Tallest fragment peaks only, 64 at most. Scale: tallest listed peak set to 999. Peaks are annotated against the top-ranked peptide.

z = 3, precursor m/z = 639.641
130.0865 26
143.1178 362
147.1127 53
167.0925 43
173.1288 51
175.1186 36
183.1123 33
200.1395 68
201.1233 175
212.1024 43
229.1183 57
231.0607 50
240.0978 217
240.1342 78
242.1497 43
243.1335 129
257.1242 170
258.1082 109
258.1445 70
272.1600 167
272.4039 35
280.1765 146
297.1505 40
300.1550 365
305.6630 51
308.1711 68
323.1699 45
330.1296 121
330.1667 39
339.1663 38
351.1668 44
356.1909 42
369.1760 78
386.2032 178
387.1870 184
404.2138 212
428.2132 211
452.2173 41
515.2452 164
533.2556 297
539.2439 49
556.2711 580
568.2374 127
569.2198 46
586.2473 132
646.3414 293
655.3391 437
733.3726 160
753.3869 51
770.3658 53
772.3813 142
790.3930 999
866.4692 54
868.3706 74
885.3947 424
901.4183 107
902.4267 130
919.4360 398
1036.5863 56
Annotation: 147.1127 y1 | 404.2138 y3 | 533.2556 y4 | 646.3414 y5 | 733.3726 y6 | 790.3930 y7 | 919.4360 y8 | 300.1550 b2 | 428.2132 b3 | 556.2711 b4 | 655.3391 b5 | 770.3658 b6 | 885.3947 b7 | 130.0865 y1-NH3 | 258.1445 y2-H2O | 386.2032 y3-H2O | 387.1870 y3-NH3 | 515.2452 y4-H2O | 772.3813 y7-H2O | 901.4183 y8-H2O | 539.2439 b4-NH3 | 868.3706 b7-NH3 | 143.1178 a1 | 272.1600 a2 | 173.1288 int. SL-CO | 183.1123 int. SL-H2O | 201.1233 int. SL | 229.1183 int. DL | 231.0607 int. DD | 240.0978 int. EQ-H2O | 243.1335 int. LE | 257.1242 int. QQ | 258.1082 int. EQ | 330.1296 int. VDD | 330.1667 int. SLE | 356.1909 int. QQV
Possible peptides:
1) (cam)-LEQQVDDLEGSLEQEK	0.75
2) other	0.25
Precursor neutral mass: 1915.901 Da

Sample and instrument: Sample from Mus musculus. Sample details: material: soleus muscle fiber sarcoplasm, laser-microdissected; extract: tryptic digest. The proteins were cleaved with trypsin. MS used: Q Exactive.